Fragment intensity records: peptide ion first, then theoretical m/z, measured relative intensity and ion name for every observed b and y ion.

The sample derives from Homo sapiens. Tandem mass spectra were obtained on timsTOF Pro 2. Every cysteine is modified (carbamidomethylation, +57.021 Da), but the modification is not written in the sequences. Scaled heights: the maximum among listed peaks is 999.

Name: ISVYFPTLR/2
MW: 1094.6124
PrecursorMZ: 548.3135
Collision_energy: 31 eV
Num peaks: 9
288.203 358 y2
389.251 397 y3
463.255 476 b4
486.303 586 y4
633.372 468 y5
707.376 177 b6
796.435 999 y6
895.504 755 y7
982.536 696 y8

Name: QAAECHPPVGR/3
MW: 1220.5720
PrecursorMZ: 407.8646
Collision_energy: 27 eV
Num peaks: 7
331.209 639 y3
331.690 817 y6 2+
428.262 969 y4
476.227 465 y8 2+
525.314 999 y5
662.373 330 y6
822.404 491 y7

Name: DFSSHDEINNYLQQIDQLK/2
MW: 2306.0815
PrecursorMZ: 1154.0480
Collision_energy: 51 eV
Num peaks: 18
350.135 254 b3
388.255 999 y3
503.282 645 y4
616.366 799 y5
689.253 509 b6
744.425 500 y6
818.295 726 b7
872.484 826 y7
931.379 926 b8
985.568 300 y8
1045.422 699 b9
1148.631 718 y9
1159.465 736 b10
1322.528 881 b11
1376.717 427 y11
1435.612 618 b12
1489.801 618 y12
1563.671 400 b13

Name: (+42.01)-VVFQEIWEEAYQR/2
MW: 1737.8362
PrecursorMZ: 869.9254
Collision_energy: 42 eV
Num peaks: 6
303.178 434 y2
537.278 569 y4
645.324 690 b5
666.321 999 y5
981.442 835 y7
1094.526 381 y8

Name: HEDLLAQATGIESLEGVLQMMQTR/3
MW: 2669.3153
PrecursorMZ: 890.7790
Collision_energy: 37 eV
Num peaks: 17
404.225 469 y3
439.722 989 b8 2+
535.266 417 y4
608.304 618 b5
653.336 227 y11 2+
666.306 520 y5
794.365 386 y6
804.399 443 b15 2+
832.910 623 b16 2+
878.437 721 b8
882.444 752 b17 2+
907.449 510 y7
1036.506 999 b10
1068.536 654 b20 2+
1149.590 433 b11
1305.665 989 y11
1478.749 46 b14

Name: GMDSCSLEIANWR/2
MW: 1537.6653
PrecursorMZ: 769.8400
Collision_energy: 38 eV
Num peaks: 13
361.198 351 y2
391.128 862 b4
475.241 263 y3
546.278 141 y4
551.159 294 b5
638.191 408 b6
659.362 999 y5
788.405 526 y6
880.318 107 b8
901.489 553 y7
988.521 541 y8
1148.552 480 y9
1350.611 435 y11